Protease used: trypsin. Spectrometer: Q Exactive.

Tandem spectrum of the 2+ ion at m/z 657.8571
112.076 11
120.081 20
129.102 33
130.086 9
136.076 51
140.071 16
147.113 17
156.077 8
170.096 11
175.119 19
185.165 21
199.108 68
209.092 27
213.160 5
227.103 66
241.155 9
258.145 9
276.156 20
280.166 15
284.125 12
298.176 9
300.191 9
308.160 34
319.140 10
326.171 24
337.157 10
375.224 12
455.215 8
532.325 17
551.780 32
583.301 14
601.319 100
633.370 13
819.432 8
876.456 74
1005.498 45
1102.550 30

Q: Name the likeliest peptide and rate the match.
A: VLPEGGETPLFR
How sure: very high, 99%

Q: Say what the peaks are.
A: 876.456 is y8; 1005.498 is y9; 551.780 is y10²⁺; 1102.550 is y10; 185.165 is a2; 120.081 is imm(F); 175.119 is y1; 532.325 is y4; 633.370 is y5; 284.125 is int PEG; 819.432 is y7; 213.160 is b2

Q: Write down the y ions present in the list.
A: y1, y4, y5, y7, y8, y9 and y10.